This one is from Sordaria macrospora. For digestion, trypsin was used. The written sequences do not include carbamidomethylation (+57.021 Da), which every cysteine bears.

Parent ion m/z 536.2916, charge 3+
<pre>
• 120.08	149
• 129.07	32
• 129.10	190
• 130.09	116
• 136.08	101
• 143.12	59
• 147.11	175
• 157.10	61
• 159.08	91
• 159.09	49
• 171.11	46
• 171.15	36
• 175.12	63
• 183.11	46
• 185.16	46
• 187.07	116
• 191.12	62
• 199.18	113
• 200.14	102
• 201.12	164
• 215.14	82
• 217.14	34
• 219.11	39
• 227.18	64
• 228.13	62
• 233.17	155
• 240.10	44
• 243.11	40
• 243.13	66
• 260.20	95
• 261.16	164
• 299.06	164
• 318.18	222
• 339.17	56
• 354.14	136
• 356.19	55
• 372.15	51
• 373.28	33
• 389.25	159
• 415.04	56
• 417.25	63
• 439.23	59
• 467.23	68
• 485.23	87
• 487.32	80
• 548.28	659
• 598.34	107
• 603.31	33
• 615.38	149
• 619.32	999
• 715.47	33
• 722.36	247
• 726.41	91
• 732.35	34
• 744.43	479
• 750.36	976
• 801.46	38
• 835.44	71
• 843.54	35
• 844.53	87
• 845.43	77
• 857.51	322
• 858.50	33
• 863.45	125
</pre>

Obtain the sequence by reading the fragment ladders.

In neutral form, the 3+ precursor at m/z 536.2916 has a mass of 1605.853 Da.

We read the y series from the C-terminus, starting from water plus a proton (19.018):
y1 147.11: +128.09 = K
y2 260.20: +113.09 = L/I
y3 373.28: +113.08 = L/I
y4 487.32: +114.04 = N
y5 615.38: +128.06 = Q
y6 744.43: +129.05 = E
y7 857.51: +113.08 = L/I
From: last y ion; to: whole peptide (MH+); difference: 749.35 = an unresolved gap

b-ion ladder, read starting at the N-terminus, from a single proton (1.007):
b? 548.28: +547.27 = an unresolved gap
b? 619.32: +71.04 = A
b? 750.36: +131.04 = M
b? 863.45: +113.09 = L/I

Result: {547.27}AMLEQNLLK, incomplete where a mass is shown. I and L are not distinguished.

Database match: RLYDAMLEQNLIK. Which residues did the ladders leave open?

RLYD accounts for the 547.27 gap (calc. 547.275).
Peptide mass: 1605.855 Da (calculated).

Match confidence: very strong, 99%
Interpreted peaks: 129.10 -> y1-H2O, 130.09 -> y1-NH3, 136.08 -> imm(Y), 147.11 -> y1, 159.08 -> int DA-CO, 187.07 -> int DA, 199.18 -> int LI-CO, 200.14 -> int NL-CO, 215.14 -> int LE-CO, 227.18 -> int LI, 228.13 -> int NL, 243.11 -> int QN, 243.13 -> int LE, 260.20 -> y2, 354.14 -> int EQN-H2O, 356.19 -> int QNL, 372.15 -> int EQN, 373.28 -> y3, 485.23 -> int LEQN, 487.32 -> y4, 548.28 -> b4, 615.38 -> y5, 619.32 -> b5, 722.36 -> b12-NH3^2, 726.41 -> y6-H2O, 732.35 -> b6-H2O, 744.43 -> y6, 750.36 -> b6, 845.43 -> b7-H2O, 857.51 -> y7, 863.45 -> b7